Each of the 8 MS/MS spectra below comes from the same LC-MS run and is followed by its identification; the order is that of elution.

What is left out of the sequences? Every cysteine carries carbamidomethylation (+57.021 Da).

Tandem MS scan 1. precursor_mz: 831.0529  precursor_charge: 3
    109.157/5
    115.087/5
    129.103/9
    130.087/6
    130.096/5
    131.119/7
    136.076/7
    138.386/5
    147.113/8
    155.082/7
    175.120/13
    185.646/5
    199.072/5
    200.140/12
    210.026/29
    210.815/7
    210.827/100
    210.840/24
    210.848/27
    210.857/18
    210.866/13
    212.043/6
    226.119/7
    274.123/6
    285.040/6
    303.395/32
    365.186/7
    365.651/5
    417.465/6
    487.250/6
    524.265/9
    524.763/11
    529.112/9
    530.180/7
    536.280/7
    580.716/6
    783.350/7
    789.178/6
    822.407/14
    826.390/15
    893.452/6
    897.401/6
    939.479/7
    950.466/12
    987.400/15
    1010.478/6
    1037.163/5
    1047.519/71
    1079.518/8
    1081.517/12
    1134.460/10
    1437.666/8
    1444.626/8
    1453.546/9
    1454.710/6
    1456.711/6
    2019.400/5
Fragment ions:
147.113  y1
365.186  y3
822.407  y8
893.452  y9
950.466  y10
1047.519  y11
524.265  y11++
826.390  y17++
274.123  b2
783.350  b7
897.401  b9
1010.478  b10
1081.517  b11
1444.626  b14
129.103  y1-H2O
130.087  y1-NH3
226.119  internal-PGA
524.763  y11++ iso1
Candidate: LCSGEHVGGLAM[+15.9949]SEPGAGSDVVSMK, confident
Elemental formula: C101H167N29O38S3
Share of listed intensity explained: 32%
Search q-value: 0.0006
Protein match: Isovaleryl-CoA dehydrogenase, mitochondrial (Ivd, Q9VSL9)
Residues: 150-174

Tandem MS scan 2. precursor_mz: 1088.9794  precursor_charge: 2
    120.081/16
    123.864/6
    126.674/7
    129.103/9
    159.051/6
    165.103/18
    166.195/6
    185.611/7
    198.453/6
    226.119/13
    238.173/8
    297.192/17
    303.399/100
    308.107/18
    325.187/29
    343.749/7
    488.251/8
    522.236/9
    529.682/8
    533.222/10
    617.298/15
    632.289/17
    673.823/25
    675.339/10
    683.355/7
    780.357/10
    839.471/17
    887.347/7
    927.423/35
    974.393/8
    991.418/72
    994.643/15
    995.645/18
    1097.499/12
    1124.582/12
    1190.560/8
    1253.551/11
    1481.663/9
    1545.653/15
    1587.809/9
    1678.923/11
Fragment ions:
522.236  y5
991.418  y9
1253.551  y11
1545.653  y13
308.107  b2
533.222  b5
632.289  b6
129.103  y1-H2O
927.423  y9-CH4SO
974.393  y9-NH3
1481.663  y13-CH4SO
226.119  internal-PAG
325.187  internal-PAGV
488.251  internal-PAGVY
617.298  internal-PAGVYE
120.081  imm(F)
Candidate: FCPAGVYEYVPNEEGGNM[+15.9949]K, fairly confident
Elemental formula: C95H137N23O32S2
Share of listed intensity explained: 45%
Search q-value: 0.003
Protein match: Electron transfer flavoprotein-ubiquinone oxidoreductase (Etf-QO, Q7JWF1)
Residues: 547-565

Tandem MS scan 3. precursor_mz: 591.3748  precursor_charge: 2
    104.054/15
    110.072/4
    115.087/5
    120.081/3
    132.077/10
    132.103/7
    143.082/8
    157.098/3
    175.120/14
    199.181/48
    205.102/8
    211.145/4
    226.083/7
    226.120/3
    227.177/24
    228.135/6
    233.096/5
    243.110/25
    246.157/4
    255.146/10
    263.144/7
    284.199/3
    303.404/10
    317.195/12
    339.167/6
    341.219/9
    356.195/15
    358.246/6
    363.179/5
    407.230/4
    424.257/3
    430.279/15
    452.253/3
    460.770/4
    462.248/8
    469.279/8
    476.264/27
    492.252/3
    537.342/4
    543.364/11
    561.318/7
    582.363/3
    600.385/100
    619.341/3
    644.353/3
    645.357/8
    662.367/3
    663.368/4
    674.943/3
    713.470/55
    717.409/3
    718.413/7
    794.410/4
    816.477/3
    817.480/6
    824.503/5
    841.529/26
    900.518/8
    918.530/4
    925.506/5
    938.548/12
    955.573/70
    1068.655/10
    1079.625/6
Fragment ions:
175.120  y1
246.157  y2
317.195  y3
430.279  y4
543.364  y5
600.385  y6
713.470  y7
841.529  y8
955.573  y9
1068.655  y10
227.177  b2
341.219  b3
469.279  b4
582.363  b5
824.503  y8-NH3
938.548  y9-NH3
452.253  b4-NH3
199.181  a2
115.087  internal-AA-CO
143.082  internal-AA
228.135  internal-LN
243.110  internal-NQ
284.199  internal-LGL
356.195  internal-LNQ
Candidate: ILNQLGLIAAR, confident
Elemental formula: C53H96N16O14
Share of listed intensity explained: 67%
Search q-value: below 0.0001
Protein match: Probable isocitrate dehydrogenase [NAD] subunit alpha, mitochondrial (Idh3a, Q9VWH4)
Residues: 9-19

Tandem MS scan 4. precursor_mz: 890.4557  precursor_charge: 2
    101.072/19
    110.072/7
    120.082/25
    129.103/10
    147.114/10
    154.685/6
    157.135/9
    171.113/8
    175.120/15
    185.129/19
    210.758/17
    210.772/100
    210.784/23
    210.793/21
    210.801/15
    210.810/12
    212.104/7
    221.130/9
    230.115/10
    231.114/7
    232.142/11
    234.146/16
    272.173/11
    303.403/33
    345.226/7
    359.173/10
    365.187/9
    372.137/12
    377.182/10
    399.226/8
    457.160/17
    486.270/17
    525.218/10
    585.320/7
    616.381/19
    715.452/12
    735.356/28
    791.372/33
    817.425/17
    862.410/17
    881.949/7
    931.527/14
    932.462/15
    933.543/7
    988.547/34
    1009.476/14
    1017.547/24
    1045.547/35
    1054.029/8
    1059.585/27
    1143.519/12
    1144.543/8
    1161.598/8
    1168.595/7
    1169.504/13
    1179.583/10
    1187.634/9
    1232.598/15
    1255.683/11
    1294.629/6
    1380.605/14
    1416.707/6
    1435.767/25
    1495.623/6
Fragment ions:
147.114  y1
234.146  y2
365.187  y3
525.218  y4
735.356  y6
1294.629  y12
486.270  b4
932.462  b9
1045.547  b10
1255.683  b12
129.103  y1-H2O
1017.547  a10
120.082  imm(F)
Candidate: RLTDAGFGNLPICMSK, fairly confident
Elemental formula: C76H126N22O23S2
Share of listed intensity explained: 22%
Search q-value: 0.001

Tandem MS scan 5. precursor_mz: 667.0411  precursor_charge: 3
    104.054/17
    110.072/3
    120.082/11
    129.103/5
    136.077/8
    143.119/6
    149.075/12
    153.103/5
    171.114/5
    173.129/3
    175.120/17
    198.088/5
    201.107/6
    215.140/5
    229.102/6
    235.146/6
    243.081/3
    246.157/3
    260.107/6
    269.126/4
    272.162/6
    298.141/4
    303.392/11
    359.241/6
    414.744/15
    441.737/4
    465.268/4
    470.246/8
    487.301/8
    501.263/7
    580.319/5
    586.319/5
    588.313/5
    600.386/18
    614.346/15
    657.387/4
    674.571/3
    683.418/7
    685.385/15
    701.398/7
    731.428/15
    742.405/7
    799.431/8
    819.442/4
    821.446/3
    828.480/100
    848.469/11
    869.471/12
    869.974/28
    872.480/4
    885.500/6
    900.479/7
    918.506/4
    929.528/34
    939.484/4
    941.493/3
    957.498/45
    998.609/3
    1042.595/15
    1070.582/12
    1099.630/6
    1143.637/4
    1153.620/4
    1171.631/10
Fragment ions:
175.120  y1
246.157  y2
359.241  y3
487.301  y4
600.386  y5
731.428  y6
828.480  y7
414.744  y7++
929.528  y8
465.268  y8++
1099.630  y10
501.263  b4
614.346  b5
685.385  b6
742.405  b7
799.431  b8
900.479  b9
957.498  b10
1070.582  b11
1171.631  b12
586.319  b12++
441.737  b9-H2O++
939.484  b10-H2O
470.246  b10-H2O++
1153.620  b12-H2O
657.387  a6
872.480  a9
1143.637  a12
143.119  internal-GI-CO
171.114  internal-GI
201.107  internal-PM-CO
215.140  internal-IT
229.102  internal-PM
272.162  internal-TGI
104.054  imm(M)
Candidate: RVNMIAGGTGITPMLQLAR, confident
Elemental formula: C85H151N27O24S2
Share of listed intensity explained: 68%
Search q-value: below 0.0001

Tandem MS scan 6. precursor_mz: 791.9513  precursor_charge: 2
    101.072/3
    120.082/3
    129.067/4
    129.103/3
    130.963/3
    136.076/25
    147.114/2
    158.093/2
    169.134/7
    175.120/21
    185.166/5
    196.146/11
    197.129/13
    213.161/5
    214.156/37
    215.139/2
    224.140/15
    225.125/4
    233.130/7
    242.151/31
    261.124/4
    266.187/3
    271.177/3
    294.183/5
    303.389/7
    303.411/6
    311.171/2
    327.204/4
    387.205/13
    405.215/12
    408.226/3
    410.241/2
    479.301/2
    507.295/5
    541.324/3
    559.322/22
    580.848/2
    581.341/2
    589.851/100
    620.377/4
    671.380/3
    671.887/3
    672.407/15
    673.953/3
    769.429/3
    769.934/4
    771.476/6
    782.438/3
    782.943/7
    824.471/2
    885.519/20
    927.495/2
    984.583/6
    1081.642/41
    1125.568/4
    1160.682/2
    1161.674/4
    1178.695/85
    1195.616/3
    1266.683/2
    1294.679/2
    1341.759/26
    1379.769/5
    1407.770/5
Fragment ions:
175.120  y1
559.322  y5
672.407  y6
771.476  y7
885.519  y8
984.583  y9
1081.642  y10
541.324  y10++
1178.695  y11
589.851  y11++
1341.759  y12
671.380  y12++
242.151  b2
405.215  b3
158.093  y1-NH3
1160.682  y11-H2O
1161.674  y11-NH3
580.848  y11-H2O++
581.341  y11-NH3++
224.140  b2-H2O
225.125  b2-NH3
387.205  b3-H2O
101.072  a1
214.156  a2
782.943  p-H2O++
169.134  internal-PV-CO
185.166  internal-VL-CO
197.129  internal-PV
213.161  internal-VL
233.130  internal-YP-CO
261.124  internal-YP
294.183  internal-PPV
311.171  internal-PVN
327.204  internal-NVL
408.226  internal-PPVN
410.241  internal-PVNV
507.295  internal-PPVNV
620.377  internal-PPVNVL
136.076  imm(Y)
671.887  y12++ iso1
Candidate: QIYPPVNVLPSLSR, fairly confident
Elemental formula: C73H119N19O20
Share of listed intensity explained: 87%
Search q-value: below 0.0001
Protein match: V-type proton ATPase subunit B (Vha55, P31409)
Residues: 367-380

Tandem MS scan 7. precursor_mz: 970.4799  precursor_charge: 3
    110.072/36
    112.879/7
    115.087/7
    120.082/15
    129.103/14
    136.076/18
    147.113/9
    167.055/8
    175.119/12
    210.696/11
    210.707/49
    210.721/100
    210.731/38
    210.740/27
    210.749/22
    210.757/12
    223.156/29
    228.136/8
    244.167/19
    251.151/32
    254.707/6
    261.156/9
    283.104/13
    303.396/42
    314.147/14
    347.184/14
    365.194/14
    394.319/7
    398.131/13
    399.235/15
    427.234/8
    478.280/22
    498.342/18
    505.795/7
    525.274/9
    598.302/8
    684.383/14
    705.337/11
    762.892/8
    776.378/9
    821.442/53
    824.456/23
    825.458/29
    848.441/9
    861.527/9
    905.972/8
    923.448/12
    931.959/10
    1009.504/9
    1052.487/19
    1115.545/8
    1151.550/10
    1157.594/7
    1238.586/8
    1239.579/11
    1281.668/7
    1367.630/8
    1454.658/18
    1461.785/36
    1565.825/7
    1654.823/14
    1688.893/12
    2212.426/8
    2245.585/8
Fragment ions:
175.119  y1
705.337  y5
776.378  y6
923.448  y7
1052.487  y8
1151.550  y9
1238.586  y10
1367.630  y11
1454.658  y12
684.383  b7
821.442  b8
598.302  b12++
762.892  b15-H2O++
1654.823  b16-NH3
110.072  imm(H)
120.082  imm(F)
136.076  imm(Y)
1239.579  y10 iso1
Candidate: RSGAQAIHPGYGFLSESVEFAELCQR, fairly confident
Elemental formula: C127H193N37O40S
Share of listed intensity explained: 26%
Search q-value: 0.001
Protein match: GM14617p (Mccc1, Q9V9T5)
Residues: 97-122

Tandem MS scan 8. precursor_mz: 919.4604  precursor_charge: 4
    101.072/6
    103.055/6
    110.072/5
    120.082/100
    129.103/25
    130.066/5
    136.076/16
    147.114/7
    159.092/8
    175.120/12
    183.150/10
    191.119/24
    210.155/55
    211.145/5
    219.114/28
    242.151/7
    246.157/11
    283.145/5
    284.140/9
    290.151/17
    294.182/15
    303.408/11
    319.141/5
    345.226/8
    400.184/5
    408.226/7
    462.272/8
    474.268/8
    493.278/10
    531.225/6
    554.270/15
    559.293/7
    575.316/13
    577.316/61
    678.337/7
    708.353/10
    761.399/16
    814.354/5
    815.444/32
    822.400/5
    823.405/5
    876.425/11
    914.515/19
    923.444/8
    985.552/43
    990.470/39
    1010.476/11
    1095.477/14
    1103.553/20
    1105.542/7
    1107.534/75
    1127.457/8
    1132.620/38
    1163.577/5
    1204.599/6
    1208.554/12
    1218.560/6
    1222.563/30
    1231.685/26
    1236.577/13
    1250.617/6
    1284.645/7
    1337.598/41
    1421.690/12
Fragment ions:
147.114  y1
294.182  y2
577.316  y4
708.353  y5
822.400  y6
923.444  y7
1010.476  y8
1107.534  y9
554.270  y9++
1236.577  y10
1222.563  y21++
462.272  b4
815.444  b8
408.226  b8++
914.515  b9
985.552  b10
493.278  b10++
1132.620  b11
1231.685  b12
1163.577  b22++
1284.645  b24++
129.103  y1-H2O
1218.560  y10-H2O
1421.690  y25-H2O++
559.293  b5-NH3
183.150  internal-PI-CO
211.145  internal-PI
242.151  internal-AAV
284.140  internal-PW
400.184  internal-PSTN
531.225  internal-PSTNM
678.337  internal-PISGWH
110.072  imm(H)
120.082  imm(F)
136.076  imm(Y)
159.092  imm(W)
823.405  y6 iso1
Candidate: KIGYNPAAVAFVPISGWHGDNMLEPSTNMPWFK, confident
Elemental formula: C171H248N42O45S2
Share of listed intensity explained: 63%
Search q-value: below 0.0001
Protein match: Elongation factor 1-alpha 1 (eEF1alpha1, P08736)
Residues: 180-212
Probably co-isolated: AFAAGADIKEMVGNTYSQCIQGNFLNDWTEVAR (4+), giving y1 175.120, b2 219.114, y2 246.157, b3 290.151, y3 345.226, y4 474.268, y5 575.316, y6 761.399, y7 876.425, y8 990.470, y9 1103.553, b11 1105.542, y10 1250.617

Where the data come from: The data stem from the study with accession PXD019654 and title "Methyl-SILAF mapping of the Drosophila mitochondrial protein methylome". Sample from Drosophila melanogaster. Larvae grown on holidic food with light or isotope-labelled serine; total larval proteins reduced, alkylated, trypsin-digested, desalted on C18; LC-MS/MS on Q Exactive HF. Proteins were proteolysed with trypsin. For these spectra the fragmentation method was HCD.